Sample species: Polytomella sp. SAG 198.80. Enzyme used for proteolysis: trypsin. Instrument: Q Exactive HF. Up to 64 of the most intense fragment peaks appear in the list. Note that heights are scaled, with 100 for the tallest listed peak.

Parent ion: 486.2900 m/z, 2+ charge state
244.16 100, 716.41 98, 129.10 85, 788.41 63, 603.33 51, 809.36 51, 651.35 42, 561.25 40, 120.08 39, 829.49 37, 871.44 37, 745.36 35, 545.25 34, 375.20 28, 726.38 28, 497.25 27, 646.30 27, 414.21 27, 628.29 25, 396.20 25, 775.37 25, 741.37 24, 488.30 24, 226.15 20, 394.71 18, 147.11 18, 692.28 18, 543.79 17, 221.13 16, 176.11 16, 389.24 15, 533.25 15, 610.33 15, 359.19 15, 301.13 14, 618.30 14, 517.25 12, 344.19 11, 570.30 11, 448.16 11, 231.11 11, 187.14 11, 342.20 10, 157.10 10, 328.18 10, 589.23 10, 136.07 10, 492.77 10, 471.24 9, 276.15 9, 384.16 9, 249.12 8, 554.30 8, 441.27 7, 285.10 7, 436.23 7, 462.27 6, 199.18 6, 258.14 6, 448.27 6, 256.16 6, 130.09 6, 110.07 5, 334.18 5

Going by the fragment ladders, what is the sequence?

Precursor m/z 486.2900 at 2+ works out to 970.565 Da neutral mass.

y ladder as read from the C-terminus, with water plus a proton (19.018) as the base:
y1 147.11: +128.09 = K
y2 276.15: +129.04 = E
y3 389.24: +113.09 = L/I
y4 488.30: +99.06 = V
y5 603.33: +115.03 = D
y6 716.41: +113.08 = L/I
y7 829.49: +113.08 = L/I
Remaining mass between the last y ion and MH+: 142.08 = a mass that would fit A + A

Result: [142.08 Da]LLDVLEK, incomplete where a mass is shown. Leu and Ile weigh the same, so both are written L.

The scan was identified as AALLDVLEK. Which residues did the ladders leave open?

AA accounts for the 142.08 gap (calc. 142.074).
Whole peptide: calculated 970.570 Da, measured 970.565.

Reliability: 99%
Peak labels: {"y1": 147.11, "y2": 276.15, "y3": 389.24, "y4": 488.30, "y5": 603.33, "y6": 716.41, "y7": 829.49, "b3": 256.16, "y1-H2O": 129.10, "y1-NH3": 130.09, "y2-H2O": 258.14}